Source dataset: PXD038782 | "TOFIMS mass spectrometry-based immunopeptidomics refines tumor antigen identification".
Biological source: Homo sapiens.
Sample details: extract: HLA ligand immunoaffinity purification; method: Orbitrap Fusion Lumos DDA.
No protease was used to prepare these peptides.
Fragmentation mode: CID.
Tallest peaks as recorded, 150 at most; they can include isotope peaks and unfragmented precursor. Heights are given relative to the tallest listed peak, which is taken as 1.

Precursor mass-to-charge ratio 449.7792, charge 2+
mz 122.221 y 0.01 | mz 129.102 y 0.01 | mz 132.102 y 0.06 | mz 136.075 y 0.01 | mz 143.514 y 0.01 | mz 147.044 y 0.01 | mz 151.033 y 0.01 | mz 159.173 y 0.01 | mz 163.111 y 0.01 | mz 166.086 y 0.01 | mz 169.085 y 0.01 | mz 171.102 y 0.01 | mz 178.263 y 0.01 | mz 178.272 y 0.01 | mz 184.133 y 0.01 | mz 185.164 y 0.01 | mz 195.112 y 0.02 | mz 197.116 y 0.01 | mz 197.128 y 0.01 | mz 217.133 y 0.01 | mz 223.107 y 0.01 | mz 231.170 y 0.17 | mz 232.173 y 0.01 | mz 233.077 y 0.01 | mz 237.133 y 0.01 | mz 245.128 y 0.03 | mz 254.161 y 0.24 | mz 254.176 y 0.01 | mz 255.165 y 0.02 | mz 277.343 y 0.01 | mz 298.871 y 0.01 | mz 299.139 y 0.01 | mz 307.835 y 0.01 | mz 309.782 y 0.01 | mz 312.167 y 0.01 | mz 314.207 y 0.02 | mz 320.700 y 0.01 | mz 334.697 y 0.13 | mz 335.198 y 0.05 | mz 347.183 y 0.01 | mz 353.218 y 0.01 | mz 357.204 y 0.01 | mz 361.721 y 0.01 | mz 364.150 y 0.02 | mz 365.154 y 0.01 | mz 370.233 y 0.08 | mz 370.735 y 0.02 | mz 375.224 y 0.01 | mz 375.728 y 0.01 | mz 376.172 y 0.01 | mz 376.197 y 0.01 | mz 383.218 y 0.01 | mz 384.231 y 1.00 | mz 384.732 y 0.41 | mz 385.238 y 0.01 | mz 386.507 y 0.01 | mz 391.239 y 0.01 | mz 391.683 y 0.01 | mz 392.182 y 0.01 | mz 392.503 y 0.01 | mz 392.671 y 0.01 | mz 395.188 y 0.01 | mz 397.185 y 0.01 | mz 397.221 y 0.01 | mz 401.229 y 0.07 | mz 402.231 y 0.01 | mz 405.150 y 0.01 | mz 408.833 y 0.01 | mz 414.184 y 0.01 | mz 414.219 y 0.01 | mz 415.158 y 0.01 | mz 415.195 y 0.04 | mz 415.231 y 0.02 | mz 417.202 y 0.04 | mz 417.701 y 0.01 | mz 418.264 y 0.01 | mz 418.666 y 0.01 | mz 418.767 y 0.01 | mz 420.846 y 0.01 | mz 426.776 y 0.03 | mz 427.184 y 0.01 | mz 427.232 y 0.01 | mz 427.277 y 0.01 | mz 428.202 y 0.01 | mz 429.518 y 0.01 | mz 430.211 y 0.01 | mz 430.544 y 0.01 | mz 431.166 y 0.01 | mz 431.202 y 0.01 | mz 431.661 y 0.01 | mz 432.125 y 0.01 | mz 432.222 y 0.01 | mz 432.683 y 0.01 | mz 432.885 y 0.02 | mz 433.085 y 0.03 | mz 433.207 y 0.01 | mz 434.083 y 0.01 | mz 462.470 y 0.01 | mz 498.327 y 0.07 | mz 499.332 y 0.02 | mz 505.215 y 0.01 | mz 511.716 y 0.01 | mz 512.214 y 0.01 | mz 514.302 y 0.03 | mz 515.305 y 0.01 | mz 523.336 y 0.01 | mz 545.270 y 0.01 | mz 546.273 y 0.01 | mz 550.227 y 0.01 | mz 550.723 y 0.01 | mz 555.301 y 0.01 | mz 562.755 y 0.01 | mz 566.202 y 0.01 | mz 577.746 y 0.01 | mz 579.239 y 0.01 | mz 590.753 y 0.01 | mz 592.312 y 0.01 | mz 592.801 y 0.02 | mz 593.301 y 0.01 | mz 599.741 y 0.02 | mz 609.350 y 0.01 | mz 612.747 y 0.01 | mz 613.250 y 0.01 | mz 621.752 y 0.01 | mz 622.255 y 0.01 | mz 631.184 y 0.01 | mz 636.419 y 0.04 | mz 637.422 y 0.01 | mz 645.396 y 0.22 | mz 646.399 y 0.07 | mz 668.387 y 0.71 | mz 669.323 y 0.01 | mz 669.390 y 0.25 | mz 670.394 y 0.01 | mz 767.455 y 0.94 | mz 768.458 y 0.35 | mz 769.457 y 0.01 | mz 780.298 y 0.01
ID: RPFPGLVI (0.99)
Theoretical neutral mass: 897.5436 Da
Precursor mass error: +0.2 ppm
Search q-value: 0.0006
Taxon: Homo sapiens
Residues the ladder does not order: R1-P2, P4-G5
Interpreted peaks:
132.102  y1
217.133  PF-CO internal
231.170  y2
232.173  y2 M+1
237.133  b2-NH3
245.128  PF internal
254.161  b2
255.165  b2 M+1
334.697  b6++
335.198  b6++ M+1
375.224  b7-H2O++
375.728  b7-H2O++ M+1
383.218  b3-H2O
384.231  b7++
384.732  b7++ M+1
385.238  b7++ M+2
401.229  b3
402.231  b3 M+1
415.231  FPGL internal
498.327  y5
499.332  y5 M+1
555.301  b5
645.396  y6
646.399  y6 M+1
668.387  b6
669.390  b6 M+1
670.394  b6 M+2
767.455  b7
768.458  b7 M+1
769.457  b7 M+2